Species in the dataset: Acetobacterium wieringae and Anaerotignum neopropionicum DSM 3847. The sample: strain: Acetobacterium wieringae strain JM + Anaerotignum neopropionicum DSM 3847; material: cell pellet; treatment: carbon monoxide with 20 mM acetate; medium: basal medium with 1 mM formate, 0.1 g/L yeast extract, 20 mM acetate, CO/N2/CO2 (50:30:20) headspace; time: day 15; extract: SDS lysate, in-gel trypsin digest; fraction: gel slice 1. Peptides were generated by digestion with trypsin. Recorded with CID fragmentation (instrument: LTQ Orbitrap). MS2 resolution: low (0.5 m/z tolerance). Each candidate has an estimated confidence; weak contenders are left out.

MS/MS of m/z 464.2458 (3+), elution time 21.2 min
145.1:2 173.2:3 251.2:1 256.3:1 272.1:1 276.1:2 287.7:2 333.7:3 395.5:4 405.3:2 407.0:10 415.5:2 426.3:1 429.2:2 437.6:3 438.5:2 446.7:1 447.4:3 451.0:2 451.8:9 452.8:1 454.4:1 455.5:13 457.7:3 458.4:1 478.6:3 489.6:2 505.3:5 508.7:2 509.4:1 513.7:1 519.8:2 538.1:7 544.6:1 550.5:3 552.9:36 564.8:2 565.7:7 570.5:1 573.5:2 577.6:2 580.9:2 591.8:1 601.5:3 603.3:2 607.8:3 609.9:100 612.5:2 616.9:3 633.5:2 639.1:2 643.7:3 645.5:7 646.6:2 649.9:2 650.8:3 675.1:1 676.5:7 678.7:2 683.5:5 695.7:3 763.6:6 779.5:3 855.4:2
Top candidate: TANPEVVEKFEK (0.95)
Precursor error: +1.1 ppm
Protein: Formate dehydrogenase subunit alpha (fdhF, A0A1F2PKE7)
Organism: Acetobacterium wieringae
Order taken from the database: P4-V6, V7-K12
Assigned peaks:
- y6, 779.5
- y9++, 552.9
- y10++, 609.9
- y10+++, 407.0
- y11++, 645.5
- b2, 173.2